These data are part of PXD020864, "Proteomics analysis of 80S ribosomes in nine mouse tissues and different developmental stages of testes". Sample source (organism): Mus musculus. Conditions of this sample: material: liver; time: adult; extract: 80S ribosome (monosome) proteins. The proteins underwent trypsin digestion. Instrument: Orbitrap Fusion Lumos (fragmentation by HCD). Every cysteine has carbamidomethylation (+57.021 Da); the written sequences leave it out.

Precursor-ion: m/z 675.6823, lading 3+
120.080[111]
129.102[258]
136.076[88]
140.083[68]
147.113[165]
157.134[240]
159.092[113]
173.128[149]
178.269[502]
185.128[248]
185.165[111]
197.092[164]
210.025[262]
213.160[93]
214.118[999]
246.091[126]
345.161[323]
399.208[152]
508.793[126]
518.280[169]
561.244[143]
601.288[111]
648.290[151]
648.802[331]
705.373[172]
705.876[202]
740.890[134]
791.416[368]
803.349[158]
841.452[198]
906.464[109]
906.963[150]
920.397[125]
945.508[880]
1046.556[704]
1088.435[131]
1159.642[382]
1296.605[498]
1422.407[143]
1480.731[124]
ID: VNMVTASYITPAMKELEK
Reliability: almost certain, 99%
Mods: none
Molecular formula: C89H149N21O28S2
Precursor mass error: -3.5 ppm
Bond coverage: 10 of 17
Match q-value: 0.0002
Protein match: Alpha-aminoadipic semialdehyde synthase, mitochondrial (Aass, Q99K67)
Species: Mus musculus
Measured neutral mass: 2024.025 Da
Peak assignments:
147.113  y1
518.280  y4
945.508  y8
1046.556  y9
1159.642  y10
705.373  y12²⁺
740.890  y13²⁺
791.416  y14²⁺
906.464  y16²⁺
214.118  b2
345.161  b3
129.102  y1-H2O
197.092  b2-NH3
246.091  internal NM
136.076  imm Y
705.876  y12²⁺ isotope
906.963  y16²⁺ isotope